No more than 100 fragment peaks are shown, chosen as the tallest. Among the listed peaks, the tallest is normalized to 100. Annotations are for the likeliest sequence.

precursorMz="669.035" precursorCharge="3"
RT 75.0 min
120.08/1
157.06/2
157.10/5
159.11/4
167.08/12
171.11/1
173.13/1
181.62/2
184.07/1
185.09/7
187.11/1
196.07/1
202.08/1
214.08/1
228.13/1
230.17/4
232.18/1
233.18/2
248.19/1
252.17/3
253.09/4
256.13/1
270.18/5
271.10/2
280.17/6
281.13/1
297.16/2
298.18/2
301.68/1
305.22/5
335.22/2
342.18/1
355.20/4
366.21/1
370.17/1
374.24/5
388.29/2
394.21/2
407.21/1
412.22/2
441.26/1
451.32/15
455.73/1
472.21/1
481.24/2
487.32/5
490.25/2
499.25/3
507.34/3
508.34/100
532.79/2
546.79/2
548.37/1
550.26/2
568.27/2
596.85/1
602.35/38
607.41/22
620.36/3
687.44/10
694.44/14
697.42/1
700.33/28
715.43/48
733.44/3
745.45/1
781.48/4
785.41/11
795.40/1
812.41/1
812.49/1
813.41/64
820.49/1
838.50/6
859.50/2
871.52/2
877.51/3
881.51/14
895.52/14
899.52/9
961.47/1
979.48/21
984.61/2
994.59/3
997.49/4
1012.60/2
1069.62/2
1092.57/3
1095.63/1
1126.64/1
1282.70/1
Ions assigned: 451.32 (y1); 508.34 (y2); 607.41 (y3); 694.44 (y4); 781.48 (y5); 838.50 (y6); 895.52 (y7); 1095.63 (y9); 596.85 (y10++); 472.21 (b1); 700.33 (b3); 813.41 (b4); 997.49 (b6); 820.49 (y6-H2O); 877.51 (y7-H2O); 487.32 (b2-H3PO4); 602.35 (b3-H3PO4); 715.43 (b4-H3PO4); 795.40 (b4-H2O); 812.49 (b5-H3PO4); 899.52 (b6-H3PO4); 979.48 (b6-H2O); 1012.60 (b7-H3PO4); 1092.57 (b7-H2O); 1069.62 (b8-H3PO4); 1126.64 (b9-H3PO4); 785.41 (a4); 157.10 (int VG); 159.11 (int SV-CO); 167.08 (int PS-H2O); 171.11 (int IG); 184.07 (int GGS-H2O); 185.09 (int PS); 187.11 (int SV); 202.08 (int GGS); 228.13 (int IGG); 280.17 (int LPS-H2O); 298.18 (int LPS); 355.20 (int PSIG); 412.22 (int PSIGG); 499.25 (int PSIGGS); 305.22 (tag ion)
Ranking:
1. (tmtpro)-S(ph)LDLPSIGGSSVGK(tmtpro) | 99%
Share of listed intensity explained: 81% | Bonds covered: 12 of 13 | Source protein: Synergin gamma (Synrg, Q5SV85) | Residues: 804-817 | Organism: Mus musculus | Precursor neutral mass: 2004.083 Da

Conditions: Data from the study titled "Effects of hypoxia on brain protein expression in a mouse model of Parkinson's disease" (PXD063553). The specimen is from Mus musculus. Experimental condition: strain: C57BL/6J; material: substantia nigra; extract: phosphopeptide enrichment (Fe-NTA); method: TMTpro multiplex, Orbitrap LC-MS/MS; mixed conditions: alpha-synuclein monomer or preformed fibril injection, normoxia (21% oxygen) or hypoxia (11% oxygen). The proteins underwent trypsin digestion. Peptide fragmentation: HCD.